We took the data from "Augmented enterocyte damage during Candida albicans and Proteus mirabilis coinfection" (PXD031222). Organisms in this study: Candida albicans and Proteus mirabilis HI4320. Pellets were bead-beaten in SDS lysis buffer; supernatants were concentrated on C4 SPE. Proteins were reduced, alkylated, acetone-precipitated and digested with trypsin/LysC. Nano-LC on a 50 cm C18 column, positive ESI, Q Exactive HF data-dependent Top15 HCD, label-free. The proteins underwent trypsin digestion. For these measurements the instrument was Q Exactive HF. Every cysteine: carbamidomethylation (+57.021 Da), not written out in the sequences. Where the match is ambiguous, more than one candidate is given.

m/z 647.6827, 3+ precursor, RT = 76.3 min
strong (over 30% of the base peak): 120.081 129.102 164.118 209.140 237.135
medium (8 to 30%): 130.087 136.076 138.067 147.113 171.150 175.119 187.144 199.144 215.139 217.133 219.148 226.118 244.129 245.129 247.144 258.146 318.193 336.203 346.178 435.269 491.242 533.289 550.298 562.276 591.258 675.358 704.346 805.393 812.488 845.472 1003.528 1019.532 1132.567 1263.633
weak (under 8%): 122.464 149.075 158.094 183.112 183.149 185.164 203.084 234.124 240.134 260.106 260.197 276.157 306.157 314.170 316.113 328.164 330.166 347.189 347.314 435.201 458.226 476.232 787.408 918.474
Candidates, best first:
- HVVVDKPFTLTLDEAEK (prob. 0.99)
Chemical formula: C88H141N21O28
Calculated monoisotopic mass: 1940.0255 Da
Bond coverage: 14 of 16
Measured neutral mass: 1940.026 Da
Residues whose order the peaks leave open: H1-V2, P7-F8
Marked peaks: imm. F = 120.081, y1-H2O = 129.102, y1-NH3 = 130.087, y1 = 147.113, int VV-CO = 171.150, int TL-CO = 187.144, int VV = 199.144, a2 = 209.140, int TL = 215.139, int PF-CO = 217.133, b2 = 237.135, int DK = 244.129, int PF = 245.129, y2-H2O = 258.146, y2 = 276.157, int VVD = 314.170, int DEA = 316.113, b3-H2O = 318.193, int PFT-H2O = 328.164, y3-NH3 = 330.166, b3 = 336.203, int PFT = 346.178, y3 = 347.189, b4 = 435.269, y4-H2O = 458.226, y4 = 476.232, b5 = 550.298, y5 = 591.258, y6 = 704.346, y7 = 805.393, y8 = 918.474, y9 = 1019.532, y11 = 1263.633
Likely co-fragmented peptide: VFMQPAHEGTGIIAGGAMR, charge 3, m/z 648.33; its peaks: y1 = 175.119, b2 = 247.144, y2 = 306.157, y5 = 491.242, y6 = 562.276, y7 = 675.358, y11 = 1003.528